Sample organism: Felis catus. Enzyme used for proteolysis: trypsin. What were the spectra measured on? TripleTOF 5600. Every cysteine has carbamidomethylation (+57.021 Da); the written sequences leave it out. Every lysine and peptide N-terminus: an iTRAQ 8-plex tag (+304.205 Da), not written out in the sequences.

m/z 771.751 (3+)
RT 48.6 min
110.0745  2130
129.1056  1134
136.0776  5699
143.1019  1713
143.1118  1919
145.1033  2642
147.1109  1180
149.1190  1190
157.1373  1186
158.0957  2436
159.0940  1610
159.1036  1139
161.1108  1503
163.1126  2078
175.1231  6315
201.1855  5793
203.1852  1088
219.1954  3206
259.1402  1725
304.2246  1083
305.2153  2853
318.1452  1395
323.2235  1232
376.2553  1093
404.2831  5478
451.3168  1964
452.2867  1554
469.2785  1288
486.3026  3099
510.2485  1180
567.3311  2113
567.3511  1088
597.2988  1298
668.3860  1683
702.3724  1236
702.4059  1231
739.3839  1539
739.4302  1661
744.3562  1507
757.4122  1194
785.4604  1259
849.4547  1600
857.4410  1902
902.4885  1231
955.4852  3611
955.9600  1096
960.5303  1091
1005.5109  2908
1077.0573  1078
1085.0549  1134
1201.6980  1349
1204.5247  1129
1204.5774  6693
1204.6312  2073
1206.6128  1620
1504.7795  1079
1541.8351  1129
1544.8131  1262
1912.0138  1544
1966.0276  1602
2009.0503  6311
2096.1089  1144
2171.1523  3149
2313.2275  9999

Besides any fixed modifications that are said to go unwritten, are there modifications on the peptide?
None to report.

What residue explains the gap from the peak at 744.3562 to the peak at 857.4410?
Observed 113.0848, residue mass 113.0841, matched to leucine or isoleucine (L/I).

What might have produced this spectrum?
VYTALTRPYSLFSYATR, probability 99%

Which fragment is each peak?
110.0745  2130 ?
129.1056  1134 ?
136.0776  5699 imm. Y
143.1019  1713 ?
143.1118  1919 ?
145.1033  2642 ?
147.1109  1180 ?
149.1190  1190 ?
157.1373  1186 ?
158.0957  2436 ?
159.0940  1610 ?
159.1036  1139 ?
161.1108  1503 ?
163.1126  2078 ?
175.1231  6315 ?
201.1855  5793 ?
203.1852  1088 ?
219.1954  3206 ?
259.1402  1725 y2-NH3
304.2246  1083 ?
305.2153  2853 ?
318.1452  1395 ?
323.2235  1232 ?
376.2553  1093 ?
404.2831  5478 b1
451.3168  1964 ?
452.2867  1554 ?
469.2785  1288 ?
486.3026  3099 ?
510.2485  1180 ?
567.3311  2113 ?
567.3511  1088 b2
597.2988  1298 y5
668.3860  1683 b3
702.3724  1236 ?
702.4059  1231 ?
739.3839  1539 ?
739.4302  1661 b4
744.3562  1507 y6
757.4122  1194 ?
785.4604  1259 b11++
849.4547  1600 ?
857.4410  1902 y7
902.4885  1231 b13++
955.4852  3611 y16++
955.9600  1096 ?
960.5303  1091 ?
1005.5109  2908 ?
1077.0573  1078 ?
1085.0549  1134 ?
1201.6980  1349 ?
1204.5247  1129 ?
1204.5774  6693 y10
1204.6312  2073 ?
1206.6128  1620 ?
1504.7795  1079 ?
1541.8351  1129 ?
1544.8131  1262 ?
1912.0138  1544 ?
1966.0276  1602 ?
2009.0503  6311 ?
2096.1089  1144 ?
2171.1523  3149 ?
2313.2275  9999 p

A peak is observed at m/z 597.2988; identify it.
m/z 597.2988, ion y5, the last 5 residues (SYATR), charge 1+.

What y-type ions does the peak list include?
y5, y6, y7, y10 and y16.

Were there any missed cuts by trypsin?
No, none.